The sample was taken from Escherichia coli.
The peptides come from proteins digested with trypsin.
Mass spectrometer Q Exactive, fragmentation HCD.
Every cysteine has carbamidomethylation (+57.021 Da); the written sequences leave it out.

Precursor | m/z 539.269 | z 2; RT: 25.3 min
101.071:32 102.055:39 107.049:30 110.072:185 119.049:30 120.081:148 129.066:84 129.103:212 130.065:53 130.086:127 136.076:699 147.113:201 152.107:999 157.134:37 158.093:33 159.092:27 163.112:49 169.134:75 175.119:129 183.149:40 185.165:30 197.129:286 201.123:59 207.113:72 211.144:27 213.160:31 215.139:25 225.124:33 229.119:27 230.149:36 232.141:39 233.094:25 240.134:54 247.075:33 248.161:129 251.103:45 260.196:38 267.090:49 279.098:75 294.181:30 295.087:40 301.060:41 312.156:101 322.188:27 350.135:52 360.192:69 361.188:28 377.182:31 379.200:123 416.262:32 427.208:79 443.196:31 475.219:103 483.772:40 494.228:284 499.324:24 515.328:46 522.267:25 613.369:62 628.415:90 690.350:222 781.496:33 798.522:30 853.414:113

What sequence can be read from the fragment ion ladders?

For the precursor at m/z 539.269 in charge state 2+, the neutral mass is 1076.523 Da.

y series (read from the C-terminus; start 19.018, water plus a proton):
y1 147.113: +128.095 = K
y2 248.161: +101.048 = T
y3 379.200: +131.039 = M
y4 494.228: +115.028 = D
y? 690.350: +196.122 = a gap (could be P + V, in either order)
y? 853.414: +163.064 = Y
Final y -> MH+: 224.12 = a gap that this step does not resolve

Putting the steps together: [224.12 Da]Y[196.122 Da]DMTK. This is not a full sequence.

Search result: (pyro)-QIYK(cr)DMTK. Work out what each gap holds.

224.12 Da is (pyro)-QI, whose residues add up to 224.116.
196.122 Da is K(cr), whose residues add up to 196.121.
Its calculated mass is 1076.521 Da, and the precursor gives 1076.523.

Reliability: 99%
Fragment annotation: Imm-Q 101.071, y1-H2O 129.103, y1-NH3 130.086, Imm-Y 136.076, y1 147.113, a2 197.129, b2-H2O 207.113, b2 225.124, y2-H2O 230.149, int MT 233.094, int DM 247.075, y2 248.161, int K(cr)D 312.156, a3 360.192, y3-H2O 361.188, y3 379.200, y6 2+ 427.208, int K(cr)DM 443.196, int YK(cr)D 475.219, y4 494.228, y5 690.350, y6 853.414